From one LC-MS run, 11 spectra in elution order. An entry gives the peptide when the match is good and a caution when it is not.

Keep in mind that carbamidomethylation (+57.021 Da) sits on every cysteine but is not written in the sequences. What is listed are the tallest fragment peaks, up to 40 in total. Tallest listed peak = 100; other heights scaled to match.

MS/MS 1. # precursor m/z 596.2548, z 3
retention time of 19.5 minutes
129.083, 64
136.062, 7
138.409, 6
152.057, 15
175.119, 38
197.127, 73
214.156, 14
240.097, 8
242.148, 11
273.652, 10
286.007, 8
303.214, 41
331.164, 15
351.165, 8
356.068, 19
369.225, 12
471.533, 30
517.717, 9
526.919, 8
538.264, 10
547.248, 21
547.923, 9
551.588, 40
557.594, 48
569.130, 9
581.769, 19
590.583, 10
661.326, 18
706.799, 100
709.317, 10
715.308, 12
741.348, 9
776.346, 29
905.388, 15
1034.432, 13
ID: QIS(+79.97)SEKEEDDNEKR
P(correct): 50%
Not ruled out: QISS(+79.97)EKEEDDNEKR, 50%
Protein match: Protein CDV3 homolog (CDV3, Q9UKY7)
Annotation, taking the likeliest candidate: {"y2": 303.214, "y1": 175.119, "y6": 776.346, "y9++": 581.769, "y5": 661.326, "y5++": 331.164, "y7": 905.388, "a2": 214.156, "y8": 1034.432, "b2": 242.148, "prec-NH3+++": 590.583, "y4++": 273.652, "y8++": 517.717}

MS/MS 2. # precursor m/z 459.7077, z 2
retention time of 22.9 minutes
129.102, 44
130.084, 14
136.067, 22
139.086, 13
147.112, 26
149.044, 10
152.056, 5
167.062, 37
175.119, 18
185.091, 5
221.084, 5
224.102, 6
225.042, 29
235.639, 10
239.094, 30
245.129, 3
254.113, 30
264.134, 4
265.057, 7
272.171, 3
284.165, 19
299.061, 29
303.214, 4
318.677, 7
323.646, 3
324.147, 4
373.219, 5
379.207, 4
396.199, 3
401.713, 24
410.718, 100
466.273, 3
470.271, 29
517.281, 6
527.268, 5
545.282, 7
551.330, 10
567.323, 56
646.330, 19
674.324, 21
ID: SPS(+79.97)PPPTR
P(correct): 95%
Not ruled out: S(+79.97)PSPPPTR, 5%
Protein match: Serine/arginine repetitive matrix protein 1 (SRRM1, Q8IYB3)
Annotation, taking the likeliest candidate: {"prec-H3PO4++": 410.718, "y5": 567.323, "b3-H3PO4": 254.113, "y4": 470.271, "y5++": 284.165, "y1": 175.119, "y4++": 235.639, "y6-H3PO4++": 318.677, "int(PS(+79.97))": 265.057, "b2": 185.091, "y3": 373.219}

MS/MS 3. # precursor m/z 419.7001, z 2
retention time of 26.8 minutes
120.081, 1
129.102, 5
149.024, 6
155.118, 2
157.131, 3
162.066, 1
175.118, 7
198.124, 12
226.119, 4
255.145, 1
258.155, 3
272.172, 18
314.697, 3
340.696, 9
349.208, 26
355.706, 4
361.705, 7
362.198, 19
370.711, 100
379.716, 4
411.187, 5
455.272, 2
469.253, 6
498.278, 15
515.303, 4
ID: SRVGS(+79.97)PR
P(correct): 50%
Not ruled out: S(+79.97)RVGSPR, 40%
Protein match: Astrotactin-1 (ASTN1, O14525)
Annotation, taking the likeliest candidate: {"prec-H3PO4++": 370.711, "y2": 272.172, "y1": 175.118, "b5-H3PO4": 469.253, "prec-NH3++": 411.187, "y2-NH3": 255.145}

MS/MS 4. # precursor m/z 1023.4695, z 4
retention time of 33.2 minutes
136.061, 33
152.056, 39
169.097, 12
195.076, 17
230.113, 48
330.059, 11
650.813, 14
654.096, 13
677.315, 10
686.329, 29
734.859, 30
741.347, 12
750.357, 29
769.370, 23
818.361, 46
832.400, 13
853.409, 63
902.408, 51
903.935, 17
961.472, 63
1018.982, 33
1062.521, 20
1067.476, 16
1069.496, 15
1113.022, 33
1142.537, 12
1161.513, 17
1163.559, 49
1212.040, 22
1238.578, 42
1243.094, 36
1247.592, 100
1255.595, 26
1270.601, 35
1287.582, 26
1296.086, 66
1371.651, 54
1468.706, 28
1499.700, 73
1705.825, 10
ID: TQSEESRPQSLQQPATSTTETPAS(+79.97)PAHTTPQTQSTSGR
P(correct): 90%
Not ruled out: n/a
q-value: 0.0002 | Protein match: Cyclic AMP-dependent transcription factor ATF-2 (ATF2, P15336)
Annotation: {"y25-H3PO4++": 1247.592, "b13": 1499.700, "y17-H3PO4++": 853.409, "y9": 961.472, "b12": 1371.651, "y17++": 902.408, "y11": 1163.559, "b2": 230.113, "b7": 818.361, "prec-H2O++++": 1018.982, "y22-H3PO4++": 1113.022, "y14++": 734.859, "b13++": 750.357, "b12++": 686.329, "y14": 1468.706, "y25-H2O++": 1287.582, "y15-H3PO4++": 769.370, "y10": 1062.521, "y18-H3PO4++": 903.935, "y21-H3PO4++": 1069.496, "y12++": 650.813, "b13-H2O++": 741.347, "int(PA)": 169.097, "y17-H3PO4": 1705.825, "b12-H2O++": 677.315}

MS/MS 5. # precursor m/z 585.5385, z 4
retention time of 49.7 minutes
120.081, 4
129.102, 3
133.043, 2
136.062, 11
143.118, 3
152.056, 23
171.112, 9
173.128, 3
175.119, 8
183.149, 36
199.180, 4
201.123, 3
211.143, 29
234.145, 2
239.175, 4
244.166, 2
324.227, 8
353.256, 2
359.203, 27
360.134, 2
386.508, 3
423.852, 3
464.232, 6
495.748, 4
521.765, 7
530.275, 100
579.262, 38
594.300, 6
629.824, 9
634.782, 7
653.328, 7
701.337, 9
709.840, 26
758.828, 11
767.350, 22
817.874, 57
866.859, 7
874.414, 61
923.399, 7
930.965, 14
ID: LGLPLLTDCAQPSRPHGS(+79.97)PSR
P(correct): 85%
Not ruled out: LGLPLLTDCAQPS(+79.97)RPHGSPSR, 10%
Protein match: RNA polymerase II elongation factor ELL (ELL, P55199)
Annotation, taking the likeliest candidate: {"y10-H3PO4++": 530.275, "y16-H3PO4++": 874.414, "y15-H3PO4++": 817.874, "y10++": 579.262, "int(LP-CO)": 183.149, "int(LP)": 211.143, "y3": 359.203, "y13-H3PO4++": 709.840, "y14-H3PO4++": 767.350, "y17-H3PO4++": 930.965, "y13++": 758.828, "y12-H3PO4++": 629.824, "b2": 171.112, "y1": 175.119, "int(LPL)": 324.227, "y15++": 866.859, "y11-NH3++": 634.782, "y16++": 923.399, "y11-H3PO4++": 594.300, "y10+++": 386.508, "a2": 143.118, "immonium C(cam)": 133.043, "int(CAQ)": 360.134}

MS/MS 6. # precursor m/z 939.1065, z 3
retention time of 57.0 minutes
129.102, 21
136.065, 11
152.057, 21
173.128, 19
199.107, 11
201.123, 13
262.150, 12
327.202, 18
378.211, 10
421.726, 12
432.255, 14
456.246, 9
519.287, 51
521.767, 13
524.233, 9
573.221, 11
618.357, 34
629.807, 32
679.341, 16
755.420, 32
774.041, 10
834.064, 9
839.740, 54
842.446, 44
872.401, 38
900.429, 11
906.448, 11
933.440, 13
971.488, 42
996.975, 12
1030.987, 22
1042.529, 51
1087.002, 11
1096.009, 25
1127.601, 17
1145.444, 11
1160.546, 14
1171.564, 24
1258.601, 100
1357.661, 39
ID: VTPTKES(+79.97)YTEEIVSEAESHVSGISR
P(correct): 75%
Not ruled out: VTPTKESYT(+79.97)EEIVSEAESHVSGISR, 15%
Protein match: Deoxynucleotidyltransferase terminal-interacting protein 2 (DNTTIP2, Q5QJE6)
Annotation, taking the likeliest candidate: {"y12": 1258.601, "y5": 519.287, "y10": 1042.529, "y8": 842.446, "y9": 971.488, "y13": 1357.661, "y23+++": 872.401, "y6": 618.357, "y7": 755.420, "y12++": 629.807, "y20-H3PO4++": 1096.009, "y11": 1171.564, "a2": 173.128, "int(PTK)": 327.202, "y13++": 679.341, "y4": 432.255, "b2": 201.123, "y10++": 521.767, "y2": 262.150, "y8++": 421.726, "y18++": 996.975, "prec-H3PO4+++": 906.448, "int(TP)": 199.107, "y7++": 378.211, "int(PTKE)": 456.246}

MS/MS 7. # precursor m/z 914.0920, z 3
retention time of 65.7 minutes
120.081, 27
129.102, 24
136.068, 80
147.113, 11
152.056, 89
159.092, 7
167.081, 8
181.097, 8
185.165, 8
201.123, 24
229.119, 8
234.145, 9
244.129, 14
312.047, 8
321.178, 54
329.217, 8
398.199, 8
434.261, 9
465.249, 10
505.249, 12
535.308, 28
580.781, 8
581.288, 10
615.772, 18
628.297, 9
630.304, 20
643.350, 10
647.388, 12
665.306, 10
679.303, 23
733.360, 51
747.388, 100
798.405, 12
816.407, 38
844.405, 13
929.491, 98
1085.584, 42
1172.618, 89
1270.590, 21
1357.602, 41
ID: IDYQGRPS(+79.97)GGFVISGVLS(+79.97)PDTISSK
P(correct): 99%
Not ruled out: n/a
Protein match: Centromere protein C (CENPC, Q03188)
Annotation: {"y7": 747.388, "y9-H3PO4": 929.491, "y12-H3PO4": 1172.618, "y3": 321.178, "b6": 733.360, "y11-H3PO4": 1085.584, "b12": 1357.602, "y8-H3PO4": 816.407, "y5": 535.308, "immonium F": 120.081, "y1-H2O": 129.102, "a2": 201.123, "b12++": 679.303, "y12": 1270.590, "int(SGV)": 244.129, "int(YQGR)": 505.249, "y1": 147.113, "b11-H3PO4++ M+1": 581.288, "y9-H3PO4++": 465.249, "y13-H3PO4++": 643.350, "y2": 234.145, "y4": 434.261, "b2": 229.119, "b11-H3PO4++": 580.781}

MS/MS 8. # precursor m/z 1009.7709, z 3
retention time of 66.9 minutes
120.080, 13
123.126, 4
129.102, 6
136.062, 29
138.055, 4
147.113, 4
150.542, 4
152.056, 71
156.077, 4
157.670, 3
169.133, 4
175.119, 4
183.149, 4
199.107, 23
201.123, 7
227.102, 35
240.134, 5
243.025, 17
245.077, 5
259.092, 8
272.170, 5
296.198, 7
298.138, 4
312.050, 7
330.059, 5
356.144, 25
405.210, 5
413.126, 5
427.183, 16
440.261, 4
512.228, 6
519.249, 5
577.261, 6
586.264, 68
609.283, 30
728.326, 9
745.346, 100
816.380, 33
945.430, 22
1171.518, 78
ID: ISIFDNLDVVS(+79.97)EDEEAPEEAPENGSNK
P(correct): 70%
Not ruled out: IS(+79.97)IFDNLDVVSEDEEAPEEAPENGSNK, 15%
Protein match: Peregrin (BRPF1, P55201)
Annotation, taking the likeliest candidate: {"y7": 745.346, "y11": 1171.518, "y11++": 586.264, "int(PE)": 227.102, "y8": 816.380, "int(PEE)": 356.144, "int(PE-CO)": 199.107, "y9": 945.430, "int(EEAP)": 427.183, "immonium F": 120.080, "y7-NH3": 728.326, "int(EE)": 259.092, "b2": 201.123, "b3-H2O": 296.198, "y11-H2O++": 577.261, "y1-H2O": 129.102, "y5": 519.249, "y4": 405.210, "int(ED)": 245.077, "int(EAP)": 298.138, "y1": 147.113}

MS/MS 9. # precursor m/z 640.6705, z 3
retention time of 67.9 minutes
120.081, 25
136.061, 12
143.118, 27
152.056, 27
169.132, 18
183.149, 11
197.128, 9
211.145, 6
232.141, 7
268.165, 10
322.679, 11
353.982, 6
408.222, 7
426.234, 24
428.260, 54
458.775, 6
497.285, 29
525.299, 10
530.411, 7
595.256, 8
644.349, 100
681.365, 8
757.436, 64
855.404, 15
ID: GLPLGSAVSSPVLFS(+79.97)PVGR
P(correct): 90%
Not ruled out: n/a
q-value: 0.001 | Protein match: Nuclear pore complex protein Nup133 (NUP133, Q8WUM0)
Annotation: {"y6-H3PO4": 644.349, "y7-H3PO4": 757.436, "y4": 428.260, "y5-H3PO4": 497.285, "a2": 143.118, "immonium F": 120.081, "int(PLGSA)": 426.234, "int(PV-CO)": 169.132, "y7": 855.404, "y6-H3PO4++": 322.679, "int(LP-CO)": 183.149, "b3": 268.165, "b6": 525.299, "int(PV)": 197.128, "y5": 595.256, "y2": 232.141, "int(LP)": 211.145}

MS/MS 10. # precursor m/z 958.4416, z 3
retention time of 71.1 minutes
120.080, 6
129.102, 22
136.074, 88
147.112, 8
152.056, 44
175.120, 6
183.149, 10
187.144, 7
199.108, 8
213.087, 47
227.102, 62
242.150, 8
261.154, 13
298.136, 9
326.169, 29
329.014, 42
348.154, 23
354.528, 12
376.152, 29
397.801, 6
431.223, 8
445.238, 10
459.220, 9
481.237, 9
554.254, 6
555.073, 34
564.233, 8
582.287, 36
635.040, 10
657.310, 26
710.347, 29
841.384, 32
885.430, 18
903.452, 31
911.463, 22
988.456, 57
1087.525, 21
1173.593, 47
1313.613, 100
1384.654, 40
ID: QLAYS(+79.97)TVGTPDYIAPEVFMQTGYNK
P(correct): 35%
Not ruled out: QLAYSTVGTPDY(+79.97)IAPEVFMQTGYNK, 25%; QLAYSTVGT(+79.97)PDYIAPEVFMQTGYNK, 20%; QLAYST(+79.97)VGTPDYIAPEVFMQTGYNK, 15%
Protein match: Serine/threonine-protein kinase 38-like (STK38L, Q9Y2H1)
Annotation, taking the likeliest candidate: {"y11": 1313.613, "immonium Y": 136.074, "int(PE)": 227.102, "y8": 988.456, "int(PD)": 213.087, "y12": 1384.654, "y5": 582.287, "y7": 841.384, "b9-H3PO4": 903.452, "int(PDY)": 376.152, "int(PEV)": 326.169, "y6": 710.347, "y11++": 657.310, "y1-H2O": 129.102, "y9": 1087.525, "y2": 261.154, "y4": 481.237, "b4-NH3": 459.220, "int(APE)": 298.136, "b2": 242.150, "int(TP)": 199.108, "y1": 147.112, "immonium F": 120.080}

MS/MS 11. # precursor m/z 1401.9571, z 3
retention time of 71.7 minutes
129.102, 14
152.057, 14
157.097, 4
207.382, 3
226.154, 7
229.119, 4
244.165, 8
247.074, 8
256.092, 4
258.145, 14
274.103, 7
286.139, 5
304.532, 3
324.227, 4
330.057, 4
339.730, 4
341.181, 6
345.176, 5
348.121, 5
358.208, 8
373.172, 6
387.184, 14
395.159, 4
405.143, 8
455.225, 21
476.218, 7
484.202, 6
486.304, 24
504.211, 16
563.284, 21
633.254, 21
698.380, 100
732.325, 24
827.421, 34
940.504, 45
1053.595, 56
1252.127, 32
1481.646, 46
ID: MDTGVEVSDIGS(+79.97)QDAPIILSDS(+79.97)EEEEMIILEPDKNPK
P(correct): 20%
Not ruled out: MDTGVEVSDIGS(+79.97)QDAPIILS(+79.97)DSEEEEMIILEPDKNPK, 20%; MDTGVEVSDIGSQDAPIILS(+79.97)DS(+79.97)EEEEMIILEPDKNPK, 15%; MDTGVEVS(+79.97)DIGSQDAPIILSDS(+79.97)EEEEMIILEPDKNPK, 10%
Annotation, taking the likeliest candidate: {"y6": 698.380, "y9": 1053.595, "y8": 940.504, "y7": 827.421, "y4": 486.304, "b7": 732.325, "b6": 633.254, "int(PDKN)": 455.225, "b5": 504.211, "y1-H2O": 129.102, "int(TGV)": 258.145, "int(TGVE)": 387.184, "b2": 247.074, "y2": 244.165, "y3": 358.208, "b4": 405.143, "a5": 476.218, "y2-H2O": 226.154, "int(DTG)": 274.103, "int(DTGV)": 373.172, "y3-NH3": 341.181, "int(GVE)": 286.139, "b3": 348.121, "int(VE)": 229.119, "int(DTG-H2O)": 256.092, "int(PII)": 324.227, "int(GV)": 157.097}

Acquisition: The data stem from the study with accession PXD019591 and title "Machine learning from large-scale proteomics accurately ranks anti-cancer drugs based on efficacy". The sample derives from Homo sapiens. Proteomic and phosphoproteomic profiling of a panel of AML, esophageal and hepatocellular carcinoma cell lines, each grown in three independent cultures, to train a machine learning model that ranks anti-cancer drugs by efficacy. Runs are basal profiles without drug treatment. Digestion was done with trypsin. The instrument was Q Exactive Plus.